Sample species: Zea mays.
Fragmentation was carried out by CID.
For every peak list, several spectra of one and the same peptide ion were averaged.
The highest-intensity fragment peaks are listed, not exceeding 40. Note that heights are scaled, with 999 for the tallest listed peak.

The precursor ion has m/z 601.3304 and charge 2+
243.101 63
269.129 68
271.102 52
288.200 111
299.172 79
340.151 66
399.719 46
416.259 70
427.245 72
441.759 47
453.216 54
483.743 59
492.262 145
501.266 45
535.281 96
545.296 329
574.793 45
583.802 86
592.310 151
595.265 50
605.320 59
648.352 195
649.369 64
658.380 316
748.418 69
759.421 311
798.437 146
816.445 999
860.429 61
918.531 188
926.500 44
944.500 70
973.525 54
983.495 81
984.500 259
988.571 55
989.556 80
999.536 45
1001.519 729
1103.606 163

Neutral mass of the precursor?
Neutral mass: 1200.646 Da; formula: (m/z − 1.00728) × 2.

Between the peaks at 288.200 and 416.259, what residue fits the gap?
The spacing comes out at 128.059. That corresponds to glutamine (Q), residue mass 128.059.

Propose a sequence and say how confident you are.
SLGQGTIEQLR
ID confidence: high

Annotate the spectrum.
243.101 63 internal-GQG
269.129 68 ?
271.102 52 ?
288.200 111 y2
299.172 79 internal-LGQ
340.151 66 ?
399.719 46 y7-H2O(2+)
416.259 70 y3
427.245 72 ?
441.759 47 ?
453.216 54 ?
483.743 59 ?
492.262 145 y9-H2O(2+)
501.266 45 y9(2+)
535.281 96 ?
545.296 329 y4
574.793 45 ?
583.802 86 ?
592.310 151 precursor-H2O(2+)
595.265 50 ?
605.320 59 ?
648.352 195 ?
649.369 64 ?
658.380 316 y5
748.418 69 ?
759.421 311 y6
798.437 146 y7-H2O
816.445 999 y7
860.429 61 ?
918.531 188 ?
926.500 44 y8-H2O
944.500 70 y8
973.525 54 ?
983.495 81 ?
984.500 259 y9-NH3
988.571 55 ?
989.556 80 ?
999.536 45 ?
1001.519 729 y9
1103.606 163 ?